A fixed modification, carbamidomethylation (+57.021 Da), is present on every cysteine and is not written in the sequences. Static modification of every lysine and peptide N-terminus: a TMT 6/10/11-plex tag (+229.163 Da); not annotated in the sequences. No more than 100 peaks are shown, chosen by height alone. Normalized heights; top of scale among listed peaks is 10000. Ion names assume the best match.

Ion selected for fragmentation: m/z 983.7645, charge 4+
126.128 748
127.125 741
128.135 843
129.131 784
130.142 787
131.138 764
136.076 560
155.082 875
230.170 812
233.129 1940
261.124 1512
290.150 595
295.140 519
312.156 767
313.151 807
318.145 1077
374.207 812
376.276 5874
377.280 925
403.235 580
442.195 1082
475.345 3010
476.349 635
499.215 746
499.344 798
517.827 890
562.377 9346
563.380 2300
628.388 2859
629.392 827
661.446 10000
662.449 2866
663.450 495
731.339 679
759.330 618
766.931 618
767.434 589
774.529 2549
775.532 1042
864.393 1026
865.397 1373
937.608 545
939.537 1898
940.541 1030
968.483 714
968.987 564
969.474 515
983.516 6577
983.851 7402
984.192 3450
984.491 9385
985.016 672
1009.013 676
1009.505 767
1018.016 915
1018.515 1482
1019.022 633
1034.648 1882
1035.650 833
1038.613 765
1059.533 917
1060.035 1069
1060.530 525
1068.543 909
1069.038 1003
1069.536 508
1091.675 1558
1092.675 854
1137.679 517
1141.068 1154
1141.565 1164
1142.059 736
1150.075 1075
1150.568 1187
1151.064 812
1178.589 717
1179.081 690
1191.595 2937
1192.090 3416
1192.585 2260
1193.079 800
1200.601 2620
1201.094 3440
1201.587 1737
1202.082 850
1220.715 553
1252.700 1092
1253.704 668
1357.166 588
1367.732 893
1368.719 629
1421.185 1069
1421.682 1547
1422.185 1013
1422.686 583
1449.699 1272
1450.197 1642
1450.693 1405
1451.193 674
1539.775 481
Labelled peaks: y1 at 376.276; y2 at 475.345; y3 at 562.377; y4 at 661.446; y5 at 774.529; y7 at 1034.648; y7^2 at 517.827; y8 at 1091.675; y9 at 1220.715; y12^2 at 766.931; b3 at 499.344; b4 at 628.388; b7 at 939.537; b8 at 1038.613; b9 at 1137.679; b10 at 1252.700; b11 at 1367.732; b13 at 1539.775; b17^2 at 968.483; b18^2 at 1018.016; b19^2 at 1068.543; b20^2 at 1150.075; b21^2 at 1200.601; b25^2 at 1421.185; b26^2 at 1449.699; b18-H2O^2 at 1009.013; b19-H2O^2 at 1059.533; b20-H2O^2 at 1141.068; b21-H2O^2 at 1191.595; int. GP at 155.082; int. PY-CO at 233.129; int. PY at 261.124; int. PSQ-H2O at 295.140; int. PVD at 312.156; int. PSQ at 313.151; int. GPY at 318.145; int. PYI at 374.207; int. PSQE at 442.195; int. PSQEG at 499.215; immonium Y at 136.076; tag ion at 230.170; reporter at 126.128; reporter at 127.125; reporter at 128.135; reporter at 129.131; reporter at 130.142; reporter at 131.138; y1 isotope at 377.280; y2 isotope at 476.349; y3 isotope at 563.380; b4 isotope at 629.392; y4 isotope at 662.449; y4 2nd isotope at 663.450; y12^2 isotope at 767.434; y5 isotope at 775.532; b7 isotope at 940.541; b17^2 isotope at 968.987; b18^2 isotope at 1018.515; b18^2 2nd isotope at 1019.022; y7 isotope at 1035.650; b19-H2O^2 isotope at 1060.035; b19-H2O^2 2nd isotope at 1060.530; b19^2 isotope at 1069.038; b19^2 2nd isotope at 1069.536; y8 isotope at 1092.675; b20-H2O^2 isotope at 1141.565; b20-H2O^2 2nd isotope at 1142.059; b20^2 isotope at 1150.568; b20^2 2nd isotope at 1151.064; b21-H2O^2 isotope at 1192.090; b21-H2O^2 2nd isotope at 1192.585; b21-H2O^2 3rd isotope at 1193.079; b21^2 isotope at 1201.094; b21^2 2nd isotope at 1201.587; b21^2 3rd isotope at 1202.082; b10 isotope at 1253.704; b25^2 isotope at 1421.682; b25^2 2nd isotope at 1422.185; b25^2 3rd isotope at 1422.686; b26^2 isotope at 1450.197; b26^2 2nd isotope at 1450.693; b26^2 3rd isotope at 1451.193
Assignment: GLVEPVDVVDN[Deamidated]GDGTHTVTYTPSQEGPYIVSVK
Confidence: confident
Formula: C169[13C]8H277N39[15N]2O59
Calculated monoisotopic mass: 3931.0144 Da
Precursor error: +3.7 ppm
Explained intensity: 76%
Cleavages seen: 21 of 32
Protein match: Filamin B (Flnb, A0A0G2JXT8)
Protein positions: 1464-1496
Taxon: Rattus norvegicus
Measured neutral mass: 3931.029 Da
Order not shown by the fragments: G1-V3, P5-D7, G12-D13, G14-T17, P22-Q24, P27-Y28

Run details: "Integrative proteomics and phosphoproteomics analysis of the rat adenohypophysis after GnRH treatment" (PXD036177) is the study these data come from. Sample: Rattus norvegicus. Conditions of this sample: material: adenohypophysis; multiplexed conditions: negative control and GnRH (gonadorelin) treated. Protein cleavage by trypsin. Which instrument and fragmentation? Q Exactive HF and HCD.